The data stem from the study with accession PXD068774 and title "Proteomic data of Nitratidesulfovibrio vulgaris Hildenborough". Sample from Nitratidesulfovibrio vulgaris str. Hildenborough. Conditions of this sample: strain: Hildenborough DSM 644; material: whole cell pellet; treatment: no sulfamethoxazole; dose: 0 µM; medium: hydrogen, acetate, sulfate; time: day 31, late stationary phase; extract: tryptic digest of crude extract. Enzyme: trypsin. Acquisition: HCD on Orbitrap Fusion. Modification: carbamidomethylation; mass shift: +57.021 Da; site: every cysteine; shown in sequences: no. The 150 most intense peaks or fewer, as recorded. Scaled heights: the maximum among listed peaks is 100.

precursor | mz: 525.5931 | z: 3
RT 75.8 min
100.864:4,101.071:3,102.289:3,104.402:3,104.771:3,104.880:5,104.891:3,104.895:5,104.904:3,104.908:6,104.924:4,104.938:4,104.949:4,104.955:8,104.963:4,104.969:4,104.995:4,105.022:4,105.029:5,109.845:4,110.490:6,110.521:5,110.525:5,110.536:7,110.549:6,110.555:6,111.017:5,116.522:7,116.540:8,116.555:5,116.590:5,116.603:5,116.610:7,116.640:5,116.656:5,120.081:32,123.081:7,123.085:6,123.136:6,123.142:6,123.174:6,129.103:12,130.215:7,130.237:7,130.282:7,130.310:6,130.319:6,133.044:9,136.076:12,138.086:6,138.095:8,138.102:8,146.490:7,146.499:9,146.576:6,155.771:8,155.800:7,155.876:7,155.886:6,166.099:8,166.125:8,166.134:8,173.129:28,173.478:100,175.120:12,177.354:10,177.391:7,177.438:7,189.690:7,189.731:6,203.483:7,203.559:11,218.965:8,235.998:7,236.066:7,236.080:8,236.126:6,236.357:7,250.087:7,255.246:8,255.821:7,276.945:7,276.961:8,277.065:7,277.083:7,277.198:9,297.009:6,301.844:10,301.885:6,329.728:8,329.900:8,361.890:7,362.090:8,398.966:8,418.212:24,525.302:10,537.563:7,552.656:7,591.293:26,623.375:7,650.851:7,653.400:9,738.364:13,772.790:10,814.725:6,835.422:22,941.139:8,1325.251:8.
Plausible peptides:
1. TVQAPENPFGDMLR, fairly high
Mods: none
Molecular formula: C68H107N19O22S
Theoretical neutral mass: 1573.7559 Da
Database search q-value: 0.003
Neutral mass: 1573.757 Da
Marked peaks: 175.120 = y1, 591.293 = y5, 738.364 = y6, 835.422 = y7, 418.212 = y7²⁺, 173.129 = a2, 101.071 = imm(Q), 120.081 = imm(F)